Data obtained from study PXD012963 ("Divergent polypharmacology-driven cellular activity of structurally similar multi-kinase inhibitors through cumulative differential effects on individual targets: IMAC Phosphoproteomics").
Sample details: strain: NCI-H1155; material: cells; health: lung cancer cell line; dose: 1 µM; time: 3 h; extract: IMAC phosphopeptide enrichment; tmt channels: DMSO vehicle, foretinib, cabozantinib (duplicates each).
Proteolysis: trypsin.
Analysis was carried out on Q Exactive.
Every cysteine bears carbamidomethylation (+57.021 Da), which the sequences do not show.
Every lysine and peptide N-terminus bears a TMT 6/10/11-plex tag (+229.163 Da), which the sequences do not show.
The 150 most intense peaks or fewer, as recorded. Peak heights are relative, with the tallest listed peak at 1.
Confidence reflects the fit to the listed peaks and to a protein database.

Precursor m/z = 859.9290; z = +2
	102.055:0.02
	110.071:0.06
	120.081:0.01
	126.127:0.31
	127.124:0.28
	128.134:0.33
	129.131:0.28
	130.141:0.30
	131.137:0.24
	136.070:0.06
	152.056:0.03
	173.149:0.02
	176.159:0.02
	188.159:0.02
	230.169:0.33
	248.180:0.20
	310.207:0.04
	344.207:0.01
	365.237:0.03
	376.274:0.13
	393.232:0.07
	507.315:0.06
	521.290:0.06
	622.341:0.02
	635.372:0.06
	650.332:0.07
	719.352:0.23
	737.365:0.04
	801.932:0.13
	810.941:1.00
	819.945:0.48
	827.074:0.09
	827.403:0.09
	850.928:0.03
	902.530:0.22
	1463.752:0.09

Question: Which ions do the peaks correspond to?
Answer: 376.274 (y_1); 507.315 (y_2); 635.372 (y_3); 902.530 (y_6); 393.232 (b_1); 521.290 (b_2); 650.332 (b_3); 719.352 (b_4-H3PO4); 365.237 (a_1); 622.341 (a_3); 810.941 (p-H3PO4++); 850.928 (p-H2O++); 102.055 (E immonium); 230.169 (cleaved tag); 126.127 (tag reporter); 127.124 (tag reporter); 128.134 (tag reporter); 129.131 (tag reporter); 130.141 (tag reporter); 131.137 (tag reporter)

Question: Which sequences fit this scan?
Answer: YQES[Phospho]PGIQMK 99%